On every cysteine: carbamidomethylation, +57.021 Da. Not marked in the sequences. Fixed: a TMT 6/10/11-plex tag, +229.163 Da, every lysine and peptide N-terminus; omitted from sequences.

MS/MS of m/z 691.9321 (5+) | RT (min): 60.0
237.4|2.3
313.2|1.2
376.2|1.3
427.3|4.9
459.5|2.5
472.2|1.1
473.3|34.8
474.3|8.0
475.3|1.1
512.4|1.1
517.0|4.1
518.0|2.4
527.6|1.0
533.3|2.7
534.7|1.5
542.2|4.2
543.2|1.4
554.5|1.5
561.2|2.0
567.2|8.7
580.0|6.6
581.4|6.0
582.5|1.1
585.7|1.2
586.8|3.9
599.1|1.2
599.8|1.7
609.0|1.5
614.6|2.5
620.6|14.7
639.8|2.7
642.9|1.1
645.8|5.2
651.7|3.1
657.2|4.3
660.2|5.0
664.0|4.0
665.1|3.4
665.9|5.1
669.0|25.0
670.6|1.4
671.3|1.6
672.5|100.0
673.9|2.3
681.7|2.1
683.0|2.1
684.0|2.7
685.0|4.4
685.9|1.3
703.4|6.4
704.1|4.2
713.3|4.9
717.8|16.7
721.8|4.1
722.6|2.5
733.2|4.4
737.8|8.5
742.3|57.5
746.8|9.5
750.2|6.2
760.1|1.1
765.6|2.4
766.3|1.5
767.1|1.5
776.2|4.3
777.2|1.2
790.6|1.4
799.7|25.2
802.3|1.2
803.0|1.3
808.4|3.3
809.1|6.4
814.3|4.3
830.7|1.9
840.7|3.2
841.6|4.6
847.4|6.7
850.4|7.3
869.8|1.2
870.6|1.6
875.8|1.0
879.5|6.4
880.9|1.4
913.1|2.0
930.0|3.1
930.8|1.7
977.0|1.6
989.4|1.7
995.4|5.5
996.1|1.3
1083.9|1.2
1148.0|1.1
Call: QKS(+79.97)DAEEDGVTGS(+79.97)QDEEDSKPK
Confidence: medium
Not ruled out: QKS(+79.97)DAEEDGVT(+79.97)GSQDEEDSKPK [very low]
The doubt is over which residue is modified.
Precursor neutral mass: 3454.624 Da
Fragment annotation under the best match:
473.3 → y2
474.3 → y2 isotope
620.6 → y12 3+
672.5 → precursor-H3PO4 5+
799.7 → b10 2+
879.5 → y11 2+
930.0 → y12 2+

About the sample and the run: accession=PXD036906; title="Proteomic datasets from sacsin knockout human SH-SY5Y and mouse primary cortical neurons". The origin of the sample is Mus musculus. Proteins were proteolysed with trypsin. The experiment used CID for fragmentation. The fragment scans are low resolution (about ±0.5 m/z).